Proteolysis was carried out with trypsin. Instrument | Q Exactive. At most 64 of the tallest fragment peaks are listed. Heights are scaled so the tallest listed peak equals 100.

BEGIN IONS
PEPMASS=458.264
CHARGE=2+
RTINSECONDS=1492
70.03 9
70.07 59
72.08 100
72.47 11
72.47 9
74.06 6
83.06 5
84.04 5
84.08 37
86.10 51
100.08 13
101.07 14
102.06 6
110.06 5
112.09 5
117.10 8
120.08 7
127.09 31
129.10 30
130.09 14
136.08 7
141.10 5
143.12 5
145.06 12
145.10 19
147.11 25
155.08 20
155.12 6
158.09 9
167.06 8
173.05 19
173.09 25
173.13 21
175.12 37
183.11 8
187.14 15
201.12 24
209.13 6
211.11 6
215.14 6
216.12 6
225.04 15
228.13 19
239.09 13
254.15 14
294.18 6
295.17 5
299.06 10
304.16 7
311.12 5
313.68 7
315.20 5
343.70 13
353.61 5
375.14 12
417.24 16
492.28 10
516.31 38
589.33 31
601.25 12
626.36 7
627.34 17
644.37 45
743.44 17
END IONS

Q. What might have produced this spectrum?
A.
1. ATVQVLER	0.99

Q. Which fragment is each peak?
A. 175.12 (y1), 304.16 (y2), 417.24 (y3), 516.31 (y4), 644.37 (y5), 743.44 (y6), 173.09 (b2), 158.09 (y1-NH3), 626.36 (y5-H2O), 627.34 (y5-NH3), 313.68 (y5-H2O 2+), 155.08 (b2-H2O), 254.15 (b3-H2O), 145.10 (a2), 173.13 (int(TV-CO)), 183.11 (int(TV-H2O)), 201.12 (int(TV)), 228.13 (int(VQ)), 72.08 (immonium V), 74.06 (immonium T), 84.04 (immonium E-H2O), 86.10 (immonium L/I), 101.07 (immonium Q), 102.06 (immonium E), 112.09 (immonium R-NH3)

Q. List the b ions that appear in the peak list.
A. b2.

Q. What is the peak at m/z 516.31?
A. Peak at m/z 516.31, assigned y4: the last 4 residues (VLER), charge 1+.

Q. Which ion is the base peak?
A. Ion immonium V is the peak at m/z 72.08: the immonium ion of valine.